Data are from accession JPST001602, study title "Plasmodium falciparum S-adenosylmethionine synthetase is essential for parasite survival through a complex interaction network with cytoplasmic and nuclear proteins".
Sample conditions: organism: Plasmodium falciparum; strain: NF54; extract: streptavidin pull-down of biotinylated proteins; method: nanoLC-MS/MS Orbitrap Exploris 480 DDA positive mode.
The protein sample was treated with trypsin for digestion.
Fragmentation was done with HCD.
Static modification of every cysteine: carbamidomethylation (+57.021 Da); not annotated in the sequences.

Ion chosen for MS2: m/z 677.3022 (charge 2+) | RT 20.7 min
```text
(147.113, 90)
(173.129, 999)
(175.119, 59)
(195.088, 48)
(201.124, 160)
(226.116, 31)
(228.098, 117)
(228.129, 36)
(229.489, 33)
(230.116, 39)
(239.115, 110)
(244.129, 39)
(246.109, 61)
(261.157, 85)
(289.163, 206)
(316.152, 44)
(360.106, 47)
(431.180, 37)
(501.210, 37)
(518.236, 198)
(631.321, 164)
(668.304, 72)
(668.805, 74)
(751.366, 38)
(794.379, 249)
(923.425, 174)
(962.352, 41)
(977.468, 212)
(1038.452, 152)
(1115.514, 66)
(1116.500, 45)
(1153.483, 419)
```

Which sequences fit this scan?
SIDDEYINDNR
Match confidence: very strong, 99%
Alternatives: none

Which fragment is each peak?
175.119 -> y1+, 289.163 -> y2+, 518.236 -> y4+, 631.321 -> y5+, 794.379 -> y6+, 923.425 -> y7+, 1038.452 -> y8+, 1153.483 -> y9+, 201.124 -> b2+, 316.152 -> b3+, 431.180 -> b4+, 501.210 -> y4-NH3+, 173.129 -> a2+, 668.304 -> p-H2O++, 360.106 -> internal DDE, 668.805 -> p-H2O++ isotope

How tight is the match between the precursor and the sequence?
Against the calculated m/z of 677.2995, the error is +4.0 ppm.

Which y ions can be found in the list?
y1, y2, y4, y5, y6, y7, y8 and y9.

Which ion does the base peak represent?
m/z: 173.129 | Ion: a2+ | Description: the first 2 residues (SI), charge 1+, minus CO